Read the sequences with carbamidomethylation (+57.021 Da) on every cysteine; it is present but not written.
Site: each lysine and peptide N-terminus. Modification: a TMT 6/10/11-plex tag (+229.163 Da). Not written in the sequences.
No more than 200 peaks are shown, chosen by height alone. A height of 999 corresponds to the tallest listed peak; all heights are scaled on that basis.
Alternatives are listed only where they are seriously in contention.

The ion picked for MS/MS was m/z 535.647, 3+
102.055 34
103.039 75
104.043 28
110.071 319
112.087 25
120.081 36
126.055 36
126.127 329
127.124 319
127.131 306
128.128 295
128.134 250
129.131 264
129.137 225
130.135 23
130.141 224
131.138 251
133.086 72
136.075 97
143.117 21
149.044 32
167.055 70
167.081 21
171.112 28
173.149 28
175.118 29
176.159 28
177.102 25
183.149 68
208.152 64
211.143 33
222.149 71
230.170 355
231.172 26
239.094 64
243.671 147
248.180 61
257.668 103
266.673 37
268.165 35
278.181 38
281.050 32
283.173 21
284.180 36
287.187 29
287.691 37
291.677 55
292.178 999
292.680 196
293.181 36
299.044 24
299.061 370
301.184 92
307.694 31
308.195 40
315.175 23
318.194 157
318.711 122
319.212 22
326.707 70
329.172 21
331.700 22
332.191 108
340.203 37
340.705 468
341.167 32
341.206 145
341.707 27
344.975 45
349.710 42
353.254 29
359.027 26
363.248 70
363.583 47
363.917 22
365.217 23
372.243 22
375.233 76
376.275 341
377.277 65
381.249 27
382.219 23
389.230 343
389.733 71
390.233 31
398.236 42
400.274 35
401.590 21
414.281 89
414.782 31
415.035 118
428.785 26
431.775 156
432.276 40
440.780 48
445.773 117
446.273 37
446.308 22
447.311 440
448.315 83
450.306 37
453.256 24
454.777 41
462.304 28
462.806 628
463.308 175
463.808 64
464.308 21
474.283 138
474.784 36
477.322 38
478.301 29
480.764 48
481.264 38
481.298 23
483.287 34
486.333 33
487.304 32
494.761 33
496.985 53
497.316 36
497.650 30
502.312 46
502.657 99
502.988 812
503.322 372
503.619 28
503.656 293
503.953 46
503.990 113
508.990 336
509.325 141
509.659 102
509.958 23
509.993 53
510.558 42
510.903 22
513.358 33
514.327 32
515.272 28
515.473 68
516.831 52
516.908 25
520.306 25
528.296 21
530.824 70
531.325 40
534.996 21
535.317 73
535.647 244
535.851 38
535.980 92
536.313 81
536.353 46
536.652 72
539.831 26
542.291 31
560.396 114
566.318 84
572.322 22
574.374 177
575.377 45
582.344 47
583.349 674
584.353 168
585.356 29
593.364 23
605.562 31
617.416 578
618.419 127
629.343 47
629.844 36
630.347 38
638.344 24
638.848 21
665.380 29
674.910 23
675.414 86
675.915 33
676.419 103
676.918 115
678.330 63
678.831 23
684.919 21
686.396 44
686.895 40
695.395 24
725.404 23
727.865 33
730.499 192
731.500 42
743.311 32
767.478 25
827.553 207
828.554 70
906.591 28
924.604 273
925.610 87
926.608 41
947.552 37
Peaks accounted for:
| m/z | ion |
|---|---|
| 376.275 | y1 |
| 447.311 | y2 |
| 560.396 | y3 |
| 617.416 | y4 |
| 730.499 | y5 |
| 827.553 | y6 |
| 414.281 | y6++ |
| 924.604 | y7 |
| 462.806 | y7++ |
| 222.149 | b2++ |
| 514.327 | b3 |
| 257.668 | b3++ |
| 341.167 | b4++ |
| 494.761 | b7++ |
| 583.349 | b4-H3PO4 |
| 292.178 | b4-H3PO4++ |
| 340.705 | b5-H3PO4++ |
| 389.230 | b6-H3PO4++ |
| 445.773 | b7-H3PO4++ |
| 947.552 | b8-H3PO4 |
| 474.283 | b8-H3PO4++ |
| 530.824 | b9-H3PO4++ |
| 486.333 | a3 |
| 502.988 | parent-H3PO4+++ |
| 535.647 | parent+++ |
| 143.117 | internal LG-CO |
| 171.112 | internal LG |
| 183.149 | internal PL-CO |
| 211.143 | internal PL |
| 268.165 | internal PLG |
| 308.195 | internal PPL |
| 365.217 | internal PPLG |
| 381.249 | internal PLGL |
| 478.301 | internal PPLGL |
| 112.087 | imm R-NH3 |
| 230.170 | whole tag |
| 126.127 | tag reporter |
| 127.124 | tag reporter |
| 127.131 | tag reporter |
| 128.128 | tag reporter |
| 128.134 | tag reporter |
| 129.131 | tag reporter |
| 129.137 | tag reporter |
| 130.135 | tag reporter |
| 130.141 | tag reporter |
| 131.138 | tag reporter |
| 231.172 | whole tag 13C |
| 292.680 | b4-H3PO4++ 13C |
| 293.181 | b4-H3PO4++ 13C2 |
| 341.206 | b5-H3PO4++ 13C |
| 341.707 | b5-H3PO4++ 13C2 |
| 377.277 | y1 13C |
| 389.733 | b6-H3PO4++ 13C |
| 390.233 | b6-H3PO4++ 13C2 |
| 414.782 | y6++ 13C |
| 446.273 | b7-H3PO4++ 13C |
| 448.315 | y2 13C |
| 463.308 | y7++ 13C |
| 463.808 | y7++ 13C2 |
| 464.308 | y7++ 13C3 |
| 474.784 | b8-H3PO4++ 13C |
| 503.322 | parent-H3PO4+++ 13C |
| 503.656 | parent-H3PO4+++ 13C2 |
| 503.990 | parent-H3PO4+++ 13C3 |
| 531.325 | b9-H3PO4++ 13C |
| 535.980 | parent+++ 13C |
| 536.313 | parent+++ 13C2 |
| 536.652 | parent+++ 13C3 |
| 584.353 | b4-H3PO4 13C |
| 585.356 | b4-H3PO4 13C2 |
| 618.419 | y4 13C |
| 731.500 | y5 13C |
| 828.554 | y6 13C |
| 925.610 | y7 13C |
| 926.608 | y7 13C2 |
Candidate: RGAS[Phospho]PPLGLAK
ID confidence: high, 99%
Lower-ranked matches: none close
Calculated mass: 1603.9217 Da | Intensity explained: 66% | Bonds covered: 9 of 10 | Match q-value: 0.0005

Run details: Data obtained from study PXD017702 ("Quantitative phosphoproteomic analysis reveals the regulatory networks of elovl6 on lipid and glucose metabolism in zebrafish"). Species of origin: Danio rerio. Recorded for this sample: material: liver; extract: IMAC phosphopeptide enrichment; tmt mix: wild type and elovl6 knockout livers. The protease used was trypsin. The fragmentation method was HCD, and the measurements were made on Q Exactive Plus.